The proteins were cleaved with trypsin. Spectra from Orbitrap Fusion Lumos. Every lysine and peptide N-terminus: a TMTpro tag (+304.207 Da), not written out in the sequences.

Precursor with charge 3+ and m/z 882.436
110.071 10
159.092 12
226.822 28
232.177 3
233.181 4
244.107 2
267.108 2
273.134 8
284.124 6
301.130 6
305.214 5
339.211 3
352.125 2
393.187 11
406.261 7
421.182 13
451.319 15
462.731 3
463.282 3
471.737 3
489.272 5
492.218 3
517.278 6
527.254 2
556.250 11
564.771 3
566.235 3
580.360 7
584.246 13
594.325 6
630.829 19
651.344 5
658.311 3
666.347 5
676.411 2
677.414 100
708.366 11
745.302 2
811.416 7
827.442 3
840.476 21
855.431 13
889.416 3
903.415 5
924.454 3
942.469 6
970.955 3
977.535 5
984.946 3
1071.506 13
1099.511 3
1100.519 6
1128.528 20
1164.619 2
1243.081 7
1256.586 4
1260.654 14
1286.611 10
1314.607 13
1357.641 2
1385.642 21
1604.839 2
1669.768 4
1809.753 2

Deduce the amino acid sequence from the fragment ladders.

For precursor m/z 882.436 and charge 3+: neutral mass 2644.286 Da.

From the C-terminus, the y series, with water plus one proton (19.018) as its origin:
y1 451.319: +432.301 = K(+304.21)
y2 580.360: +129.041 = E
y3 677.414: +97.054 = P
y4 840.476: +163.062 = Y
y5 977.535: +137.059 = H
y ion 1260.654: +283.119 = tentatively P + W, order unknown
Delta (MH+ - last y): 1384.64 = an unassigned stretch

Starting from a proton (1.007), the b series reads from the N-terminus:
b1 406.261: +405.254 = T with the terminal +304.21
b2 463.282: +57.021 = G
b3 594.325: +131.043 = M
b4 651.344: +57.019 = G
b5 708.366: +57.022 = G
b6 855.431: +147.065 = F
b7 942.469: +87.038 = S
b8 1071.506: +129.037 = E
b9 1128.528: +57.022 = G
b10 1314.607: +186.079 = W
b11 1385.642: +71.035 = A

Combined: TGMGGFSEGWA(283.119 Da)HYPEK. These steps give only the mass of each gap.

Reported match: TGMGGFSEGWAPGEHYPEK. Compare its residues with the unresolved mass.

283.119 Da is PGE, whose residues add up to 283.117.
Total: 2644.288 Da calculated, 2644.286 Da from the precursor.

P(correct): 99%
Fragment assignments: {"451.319": "y1", "580.360": "y2", "677.414": "y3", "339.211": "y3++", "840.476": "y4", "977.535": "y5", "489.272": "y5++", "1260.654": "y8", "630.829": "y8++", "666.347": "y9++", "406.261": "b1", "463.282": "b2", "594.325": "b3", "651.344": "b4", "708.366": "b5", "855.431": "b6", "942.469": "b7", "1071.506": "b8", "1128.528": "b9", "1314.607": "b10", "1385.642": "b11", "903.415": "b15++", "984.946": "b16++", "924.454": "b7-H2O", "827.442": "a6", "1286.611": "a10", "1357.641": "a11", "244.107": "int. GW", "267.108": "int. EH", "273.134": "int. HY-CO", "284.124": "int. PGE", "301.130": "int. HY", "421.182": "int. PGEH", "584.246": "int. PGEHY", "110.071": "Imm-H", "159.092": "Imm-W", "305.214": "intact tag"}